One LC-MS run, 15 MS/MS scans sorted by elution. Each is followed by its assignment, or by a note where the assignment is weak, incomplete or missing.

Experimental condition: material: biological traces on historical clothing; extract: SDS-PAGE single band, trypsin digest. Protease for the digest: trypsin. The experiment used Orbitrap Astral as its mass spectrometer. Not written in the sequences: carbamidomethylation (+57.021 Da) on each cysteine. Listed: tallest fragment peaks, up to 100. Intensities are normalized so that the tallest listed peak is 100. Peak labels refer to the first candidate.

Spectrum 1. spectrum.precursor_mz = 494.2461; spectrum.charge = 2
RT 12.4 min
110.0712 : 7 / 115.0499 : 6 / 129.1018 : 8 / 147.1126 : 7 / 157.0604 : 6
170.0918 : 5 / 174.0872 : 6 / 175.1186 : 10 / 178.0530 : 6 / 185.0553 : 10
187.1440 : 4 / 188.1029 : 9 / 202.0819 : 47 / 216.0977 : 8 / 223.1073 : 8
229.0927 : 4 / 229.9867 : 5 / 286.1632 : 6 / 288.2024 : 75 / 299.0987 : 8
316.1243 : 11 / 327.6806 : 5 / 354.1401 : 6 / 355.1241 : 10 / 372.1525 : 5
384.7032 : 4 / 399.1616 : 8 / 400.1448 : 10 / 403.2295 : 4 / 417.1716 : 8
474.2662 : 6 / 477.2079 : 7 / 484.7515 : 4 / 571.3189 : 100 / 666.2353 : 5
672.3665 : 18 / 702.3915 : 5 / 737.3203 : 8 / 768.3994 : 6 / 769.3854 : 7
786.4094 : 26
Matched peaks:
- 174.0872: a2
- 175.1186: y1
- 185.0553: b2-NH3
- 188.1029: NT-CO internal
- 202.0819: b2
- 216.0977: NT internal
- 229.0927: NN internal
- 286.1632: y5 2+
- 288.2024: y2
- 299.0987: b3-NH3
- 316.1243: b3
- 327.6806: y6-H2O 2+
- 384.7032: y7-H2O 2+
- 399.1616: b4-H2O
- 400.1448: b4-NH3
- 403.2295: y3
- 417.1716: b4
- 474.2662: y4
- 571.3189: y5
- 672.3665: y6
- 768.3994: y7-H2O
- 769.3854: y7-NH3
- 786.4094: y7
Putative IDs: {"SNNTPADLR": "99%"}

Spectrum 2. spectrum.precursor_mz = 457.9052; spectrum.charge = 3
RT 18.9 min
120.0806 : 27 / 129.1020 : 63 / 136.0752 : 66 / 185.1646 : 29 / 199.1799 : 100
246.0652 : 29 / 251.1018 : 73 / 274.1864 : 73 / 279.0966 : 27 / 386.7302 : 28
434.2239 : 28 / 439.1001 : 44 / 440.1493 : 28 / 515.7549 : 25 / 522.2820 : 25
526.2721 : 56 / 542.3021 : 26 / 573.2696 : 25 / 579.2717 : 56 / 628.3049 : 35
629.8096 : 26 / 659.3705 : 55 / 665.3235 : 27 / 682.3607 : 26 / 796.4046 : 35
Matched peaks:
- 136.0752: immonium Y
- 199.1799: a2
- 251.1018: DY-CO internal
- 274.1864: y2
- 279.0966: DY internal
- 434.2239: y8 2+
- 515.7549: y9 2+
- 526.2721: y4
- 573.2696: y10 2+
- 629.8096: y11 2+
- 682.3607: y6
- 796.4046: y7
Putative IDs: {"ILDYANGVHDVR": "99%"}

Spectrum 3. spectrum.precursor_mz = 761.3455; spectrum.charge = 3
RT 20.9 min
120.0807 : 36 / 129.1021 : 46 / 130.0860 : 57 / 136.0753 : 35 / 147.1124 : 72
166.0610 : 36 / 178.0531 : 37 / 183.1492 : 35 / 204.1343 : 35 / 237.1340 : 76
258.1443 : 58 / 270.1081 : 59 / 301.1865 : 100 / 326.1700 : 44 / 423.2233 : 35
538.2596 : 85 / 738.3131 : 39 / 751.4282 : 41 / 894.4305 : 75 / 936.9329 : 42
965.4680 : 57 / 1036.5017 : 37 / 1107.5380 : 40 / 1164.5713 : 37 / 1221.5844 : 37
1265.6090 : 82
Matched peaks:
- 120.0807: immonium F
- 129.1021: y1-H2O
- 130.0860: y1-NH3
- 147.1124: y1
- 258.1443: y2-H2O
- 270.1081: b3
- 326.1700: DPL internal
- 423.2233: y3
- 538.2596: y9-H2O 2+
- 894.4305: y7
- 965.4680: y8
- 1164.5713: y10
- 1221.5844: y11
Putative IDs: {"GDPLDTDTM(ox)VGAQASQQQFEK": "90%"}

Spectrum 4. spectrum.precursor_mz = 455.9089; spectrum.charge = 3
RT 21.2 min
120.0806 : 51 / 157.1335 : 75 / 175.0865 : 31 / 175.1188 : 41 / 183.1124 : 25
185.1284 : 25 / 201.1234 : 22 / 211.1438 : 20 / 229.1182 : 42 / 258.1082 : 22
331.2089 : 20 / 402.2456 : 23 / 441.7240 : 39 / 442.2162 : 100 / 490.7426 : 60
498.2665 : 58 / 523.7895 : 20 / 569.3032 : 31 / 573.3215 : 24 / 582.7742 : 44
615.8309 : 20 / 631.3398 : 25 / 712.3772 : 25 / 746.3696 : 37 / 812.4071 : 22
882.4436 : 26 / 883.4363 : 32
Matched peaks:
- 175.1188: y1
- 201.1234: a2
- 229.1182: b2
- 258.1082: DAA internal
- 331.2089: y3
- 441.7240: y8 2+
- 498.2665: y9 2+
- 569.3032: y11 2+
- 882.4436: y8
Putative IDs: {"LDAALADDHLGVR": "90%"}

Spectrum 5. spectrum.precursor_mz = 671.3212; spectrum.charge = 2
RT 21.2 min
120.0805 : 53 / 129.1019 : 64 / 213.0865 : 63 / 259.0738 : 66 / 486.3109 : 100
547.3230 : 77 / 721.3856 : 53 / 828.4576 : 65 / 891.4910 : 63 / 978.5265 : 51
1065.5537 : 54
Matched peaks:
- 120.0805: immonium F
- 129.1019: y1-H2O
- 213.0865: b2-CH4SO
- 259.0738: b2-H2O
- 547.3230: y5
- 721.3856: y7
- 891.4910: y9
- 978.5265: y10
- 1065.5537: y11
Putative IDs: {"EM(ox)SSGLSSPVGFK": "90%"}

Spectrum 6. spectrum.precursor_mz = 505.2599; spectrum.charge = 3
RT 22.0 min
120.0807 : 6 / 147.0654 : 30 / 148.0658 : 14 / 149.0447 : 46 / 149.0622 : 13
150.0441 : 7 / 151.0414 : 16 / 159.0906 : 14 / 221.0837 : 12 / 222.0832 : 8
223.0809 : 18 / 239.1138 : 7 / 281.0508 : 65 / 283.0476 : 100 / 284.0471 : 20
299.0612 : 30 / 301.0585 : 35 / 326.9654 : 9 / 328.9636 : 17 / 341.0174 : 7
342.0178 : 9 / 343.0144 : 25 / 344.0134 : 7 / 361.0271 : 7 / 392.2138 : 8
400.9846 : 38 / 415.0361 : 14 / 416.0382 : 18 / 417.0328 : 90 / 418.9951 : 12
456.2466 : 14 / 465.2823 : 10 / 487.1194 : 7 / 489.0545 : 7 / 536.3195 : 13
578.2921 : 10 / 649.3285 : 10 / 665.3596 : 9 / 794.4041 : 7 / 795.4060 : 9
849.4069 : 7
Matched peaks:
- 159.0906: immonium W
- 239.1138: b2
- 392.2138: y4
- 465.2823: b4
- 536.3195: b5
- 578.2921: y5
- 649.3285: y6
- 665.3596: b6
- 794.4041: b7
- 849.4069: y8
Putative IDs: {"HTLIAEEAAWSTGK": "90%"}

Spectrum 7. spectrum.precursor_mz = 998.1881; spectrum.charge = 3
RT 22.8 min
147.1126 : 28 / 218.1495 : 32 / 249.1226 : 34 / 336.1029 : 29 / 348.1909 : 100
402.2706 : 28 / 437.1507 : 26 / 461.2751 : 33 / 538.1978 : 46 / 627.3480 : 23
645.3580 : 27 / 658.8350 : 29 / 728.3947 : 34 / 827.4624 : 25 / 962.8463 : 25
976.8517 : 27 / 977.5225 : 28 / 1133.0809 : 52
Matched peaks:
- 147.1126: y1
- 218.1495: y2
- 402.2706: y4
- 658.8350: b13 2+
- 728.3947: b7
- 827.4624: b8
- 976.8517: precursor-CH4SO 3+
- 1133.0809: y22 2+
Putative IDs: {"VETNKGVVSLSSDVAVTDSQKEM(ox)AVAIAK": "60%"}

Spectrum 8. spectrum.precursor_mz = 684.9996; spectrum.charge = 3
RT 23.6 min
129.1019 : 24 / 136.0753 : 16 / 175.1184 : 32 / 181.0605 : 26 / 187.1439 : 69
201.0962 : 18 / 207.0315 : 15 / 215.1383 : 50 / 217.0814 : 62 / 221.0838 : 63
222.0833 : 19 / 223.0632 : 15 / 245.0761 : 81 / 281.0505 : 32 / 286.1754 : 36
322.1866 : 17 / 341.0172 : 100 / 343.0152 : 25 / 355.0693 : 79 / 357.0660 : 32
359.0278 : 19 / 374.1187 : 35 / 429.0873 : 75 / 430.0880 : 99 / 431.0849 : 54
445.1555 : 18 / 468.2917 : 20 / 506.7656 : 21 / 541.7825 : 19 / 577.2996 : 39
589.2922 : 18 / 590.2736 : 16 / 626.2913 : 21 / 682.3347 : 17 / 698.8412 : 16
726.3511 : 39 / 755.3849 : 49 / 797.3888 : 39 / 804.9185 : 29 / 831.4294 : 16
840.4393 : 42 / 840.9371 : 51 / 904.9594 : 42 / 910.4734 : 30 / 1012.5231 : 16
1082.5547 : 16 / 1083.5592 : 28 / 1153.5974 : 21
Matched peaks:
- 129.1019: y1-H2O
- 217.0814: a2
- 245.0761: b2
- 322.1866: HAL internal
- 374.1187: b3
- 445.1555: b4
- 468.2917: y4
- 577.2996: y10 2+
- 698.8412: y12 2+
- 755.3849: y13 2+
- 804.9185: y14 2+
- 831.4294: y15-H2O 2+
- 840.4393: y15 2+
- 840.9371: y15 2+ 13C
- 904.9594: y16 2+
- 1153.5974: y10
Putative IDs: {"DEEAVLNEVERGEDHALK": "90%"}
Apparently also in the isolation window: TLAATLAHDVAER (2+, m/z 684.37): y1 175.1184, b2 215.1383, b3 286.1754, y5 589.2922, y6 726.3511, y7 797.3888, y8 910.4734, y10 1082.5547

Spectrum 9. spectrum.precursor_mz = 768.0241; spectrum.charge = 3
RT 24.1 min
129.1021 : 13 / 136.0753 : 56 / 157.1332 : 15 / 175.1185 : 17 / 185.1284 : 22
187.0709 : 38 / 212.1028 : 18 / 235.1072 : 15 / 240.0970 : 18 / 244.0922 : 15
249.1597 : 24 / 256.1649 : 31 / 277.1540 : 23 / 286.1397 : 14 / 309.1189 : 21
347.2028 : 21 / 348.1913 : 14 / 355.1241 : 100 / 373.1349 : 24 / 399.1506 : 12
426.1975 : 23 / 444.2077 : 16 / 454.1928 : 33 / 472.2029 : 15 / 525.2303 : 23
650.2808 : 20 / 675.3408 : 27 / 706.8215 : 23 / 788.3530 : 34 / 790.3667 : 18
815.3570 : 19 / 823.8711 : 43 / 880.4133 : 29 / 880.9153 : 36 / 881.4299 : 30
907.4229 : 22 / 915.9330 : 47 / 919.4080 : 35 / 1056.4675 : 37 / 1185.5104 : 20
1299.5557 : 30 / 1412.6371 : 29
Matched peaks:
- 136.0753: immonium Y
- 157.1332: AI-CO internal
- 175.1185: y1
- 185.1284: AI internal
- 187.0709: b2
- 235.1072: AY internal
- 240.0970: b3-H2O
- 244.0922: NE internal
- 249.1597: YL-CO internal
- 256.1649: AIA internal
- 277.1540: YL internal
- 286.1397: ADV internal
- 347.2028: y3
- 348.1913: IAY internal
- 355.1241: b4-H2O
- 373.1349: b4
- 444.2077: a5
- 454.1928: b5-H2O
- 472.2029: b5
- 525.2303: b6-H2O
- 650.2808: y11 2+
- 675.3408: y6
- 706.8215: y12 2+
- 788.3530: y13 2+
- 790.3667: y7
- 815.3570: y14-NH3 2+
- 823.8711: y14 2+
- 880.4133: y15 2+
- 880.9153: y15 2+ 13C
- 907.4229: y16-NH3 2+
- 915.9330: y16 2+
- 919.4080: y8
- 1056.4675: y9
- 1185.5104: y10
- 1299.5557: y11
- 1412.6371: y12
Putative IDs: {"EGADVAIAYLNEHEDAQETAR": "99%"}

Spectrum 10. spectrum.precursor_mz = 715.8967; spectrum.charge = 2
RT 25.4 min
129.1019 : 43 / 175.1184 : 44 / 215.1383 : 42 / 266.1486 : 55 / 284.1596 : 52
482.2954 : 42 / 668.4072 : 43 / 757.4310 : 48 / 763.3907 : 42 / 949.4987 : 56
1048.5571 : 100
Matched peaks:
- 175.1184: y1
- 215.1383: LT internal
- 266.1486: b3-H2O
- 284.1596: b3
- 482.2954: b5
- 763.3907: y7
- 949.4987: y9
- 1048.5571: y10
Putative IDs: {"VPSVVSVSDLTTAR": "90%"}

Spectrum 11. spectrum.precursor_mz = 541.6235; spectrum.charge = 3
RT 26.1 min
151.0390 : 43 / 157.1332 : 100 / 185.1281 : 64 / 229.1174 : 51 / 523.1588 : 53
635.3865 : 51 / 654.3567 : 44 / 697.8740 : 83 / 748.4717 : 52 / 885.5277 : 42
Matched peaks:
- 157.1332: LA-CO internal
- 185.1281: LA internal
- 229.1174: b2
- 635.3865: y5
- 654.3567: y11 2+
- 697.8740: y12 2+
- 748.4717: y6
- 885.5277: y7
Putative IDs: {"LDSYGTTHLLYLAR": "90%"}

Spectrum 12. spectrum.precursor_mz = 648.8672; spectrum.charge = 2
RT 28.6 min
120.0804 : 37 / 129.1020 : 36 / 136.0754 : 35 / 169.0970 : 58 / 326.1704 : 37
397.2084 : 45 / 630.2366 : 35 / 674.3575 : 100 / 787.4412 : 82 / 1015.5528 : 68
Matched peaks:
- 169.0970: b2
- 326.1704: PID internal
- 397.2084: b4
- 674.3575: y7
- 787.4412: y8
- 1015.5528: y10
Putative IDs: {"APIDILGLSNGAR": "90%"}

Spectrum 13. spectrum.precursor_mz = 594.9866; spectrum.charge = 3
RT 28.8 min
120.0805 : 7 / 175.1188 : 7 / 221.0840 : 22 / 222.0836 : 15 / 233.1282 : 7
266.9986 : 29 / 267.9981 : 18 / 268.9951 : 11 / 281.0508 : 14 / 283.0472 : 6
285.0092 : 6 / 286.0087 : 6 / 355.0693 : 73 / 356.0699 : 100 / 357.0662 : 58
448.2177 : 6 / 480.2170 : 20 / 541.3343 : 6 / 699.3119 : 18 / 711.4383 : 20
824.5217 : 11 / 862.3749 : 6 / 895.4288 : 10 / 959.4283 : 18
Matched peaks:
- 175.1188: y1
- 448.2177: y7-CH4SO 2+
- 480.2170: y7 2+
- 541.3343: b5
- 699.3119: y5
- 711.4383: b7
- 824.5217: b8
- 862.3749: y6
- 895.4288: y7-CH4SO
- 959.4283: y7
Putative IDs: {"KIGLELGLPYDM(ox)VYR": "45%", "KLGLELGLPYDM(ox)VYR": "45%"}
These differ only by I and L, which have the same mass.

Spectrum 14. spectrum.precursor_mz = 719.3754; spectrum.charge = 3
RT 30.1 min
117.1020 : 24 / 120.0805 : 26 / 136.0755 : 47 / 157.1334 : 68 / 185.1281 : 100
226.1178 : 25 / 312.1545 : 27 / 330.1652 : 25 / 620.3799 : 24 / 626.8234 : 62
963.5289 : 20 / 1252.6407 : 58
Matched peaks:
- 120.0805: immonium F
- 136.0755: immonium Y
- 157.1334: a2
- 185.1281: b2
- 226.1178: PQ internal
- 312.1545: ESI-H2O internal
- 330.1652: ESI internal
- 620.3799: y5
- 626.8234: y10 2+
- 963.5289: y8-CH4SO
- 1252.6407: y10
Putative IDs: {"ALVQESIYPQFMEVVM(ox)KK": "55%"}

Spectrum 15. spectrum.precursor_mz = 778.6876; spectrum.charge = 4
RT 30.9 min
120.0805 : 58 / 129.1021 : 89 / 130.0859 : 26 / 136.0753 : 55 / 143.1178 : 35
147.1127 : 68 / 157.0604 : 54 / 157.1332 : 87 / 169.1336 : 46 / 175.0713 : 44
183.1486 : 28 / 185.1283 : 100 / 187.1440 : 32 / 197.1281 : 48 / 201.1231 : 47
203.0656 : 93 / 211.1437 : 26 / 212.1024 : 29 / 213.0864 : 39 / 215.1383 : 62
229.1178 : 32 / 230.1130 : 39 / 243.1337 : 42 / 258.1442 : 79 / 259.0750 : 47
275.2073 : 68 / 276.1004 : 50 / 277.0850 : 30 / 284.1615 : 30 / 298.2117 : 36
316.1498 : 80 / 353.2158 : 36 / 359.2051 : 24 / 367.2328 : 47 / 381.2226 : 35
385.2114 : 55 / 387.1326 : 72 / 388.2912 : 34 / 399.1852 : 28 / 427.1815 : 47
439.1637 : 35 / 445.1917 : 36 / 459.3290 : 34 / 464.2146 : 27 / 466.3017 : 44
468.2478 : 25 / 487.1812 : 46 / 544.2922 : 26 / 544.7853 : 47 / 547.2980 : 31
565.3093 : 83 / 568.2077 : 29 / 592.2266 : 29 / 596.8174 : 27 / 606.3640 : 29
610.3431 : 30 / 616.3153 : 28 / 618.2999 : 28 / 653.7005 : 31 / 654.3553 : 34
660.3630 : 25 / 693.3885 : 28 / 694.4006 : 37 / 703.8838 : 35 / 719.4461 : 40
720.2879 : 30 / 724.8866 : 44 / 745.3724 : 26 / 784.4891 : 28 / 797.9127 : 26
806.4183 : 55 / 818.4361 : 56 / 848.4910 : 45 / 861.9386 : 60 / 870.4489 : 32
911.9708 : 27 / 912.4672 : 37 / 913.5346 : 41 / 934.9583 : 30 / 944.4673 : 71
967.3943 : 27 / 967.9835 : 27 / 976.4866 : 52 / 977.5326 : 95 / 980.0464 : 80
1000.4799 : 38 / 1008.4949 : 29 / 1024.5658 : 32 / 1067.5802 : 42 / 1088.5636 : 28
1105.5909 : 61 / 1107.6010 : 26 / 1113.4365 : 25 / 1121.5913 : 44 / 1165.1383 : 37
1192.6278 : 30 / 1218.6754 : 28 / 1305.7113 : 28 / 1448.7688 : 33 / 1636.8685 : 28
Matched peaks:
- 129.1021: y1-H2O
- 130.0859: y1-NH3
- 147.1127: y1
- 157.1332: a2
- 185.1283: b2
- 258.1442: SVA internal
- 284.1615: PVS internal
- 298.2117: b3
- 367.2328: b4-H2O
- 381.2226: y3
- 466.3017: b5-H2O
- 547.2980: y5-H2O
- 565.3093: y5
- 596.8174: y11 2+
- 653.7005: y18 3+
- 703.8838: y13 2+
- 818.4361: y15 2+
- 980.0464: y18 2+
- 1107.6010: y21-H2O 2+
- 1121.5913: y10
- 1165.1383: y22 2+
- 1192.6278: y11
- 1305.7113: y12
Putative IDs: {"AILSVAVEPVSSPLITQTLAGEELKPSPHK": "90%"}
Apparently also in the isolation window: SDLEM(ox)QYETLQEELM(ox)ALKK (3+, m/z 777.71): b2 203.0656, y2 275.2073, b3 316.1498, y3 388.2912, b4 445.1917, y4 459.3290, b5 592.2266, y5 606.3640, y6 719.4461, b6 720.2879, y7 848.4910, y8 977.5326, y9 1105.5909, b9 1113.4365, y10 1218.6754, y12 1448.7688